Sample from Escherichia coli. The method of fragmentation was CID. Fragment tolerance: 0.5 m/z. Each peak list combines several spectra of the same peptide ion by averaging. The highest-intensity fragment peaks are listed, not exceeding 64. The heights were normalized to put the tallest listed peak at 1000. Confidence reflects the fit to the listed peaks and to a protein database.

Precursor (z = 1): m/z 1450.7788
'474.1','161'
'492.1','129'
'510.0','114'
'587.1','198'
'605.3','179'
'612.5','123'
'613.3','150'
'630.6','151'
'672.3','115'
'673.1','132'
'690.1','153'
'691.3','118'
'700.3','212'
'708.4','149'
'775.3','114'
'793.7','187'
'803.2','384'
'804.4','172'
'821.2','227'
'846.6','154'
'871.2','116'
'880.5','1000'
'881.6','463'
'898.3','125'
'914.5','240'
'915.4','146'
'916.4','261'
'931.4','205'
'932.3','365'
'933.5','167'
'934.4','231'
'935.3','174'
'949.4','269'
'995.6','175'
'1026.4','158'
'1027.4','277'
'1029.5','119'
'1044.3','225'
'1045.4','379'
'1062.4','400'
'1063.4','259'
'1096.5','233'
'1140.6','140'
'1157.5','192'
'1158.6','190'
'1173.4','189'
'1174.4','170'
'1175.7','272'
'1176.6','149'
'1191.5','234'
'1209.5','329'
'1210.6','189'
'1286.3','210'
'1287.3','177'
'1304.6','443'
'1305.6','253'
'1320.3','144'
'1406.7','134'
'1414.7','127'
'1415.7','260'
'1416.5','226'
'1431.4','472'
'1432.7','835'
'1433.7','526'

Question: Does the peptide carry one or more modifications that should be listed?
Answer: None to report.

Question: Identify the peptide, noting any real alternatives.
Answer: LQLTDSYQLLEK
Match confidence: 99%

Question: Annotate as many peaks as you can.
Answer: 613.3 is y5-17, 775.3 is y6-18, 803.2 is b7-18, 821.2 is b7, 880.5 is y7, 881.6 is y7 isotope, 931.4 is b8-18, 932.3 is b8-17, 949.4 is b8, 1045.4 is b9-17, 1062.4 is b9, 1063.4 is b9 isotope, 1096.5 is y9, 1157.5 is b10-18, 1175.7 is b10, 1176.6 is b10 isotope, 1191.5 is y10-18, 1209.5 is y10, 1210.6 is y10 isotope, 1304.6 is b11, 1305.6 is b11 isotope, 1432.7 is precursor-18

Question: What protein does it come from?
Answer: Glucose-1-phosphatase (agp, P19926), residues 175 to 186.

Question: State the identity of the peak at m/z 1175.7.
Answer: What appears at m/z 1175.7 is b10, namely the first 10 residues (LQLTDSYQLL), charge 1+.

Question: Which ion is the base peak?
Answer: Peak at m/z 880.5, assigned y7: the last 7 residues (SYQLLEK), charge 1+.

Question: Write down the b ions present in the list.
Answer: b7, b8, b9, b10 and b11.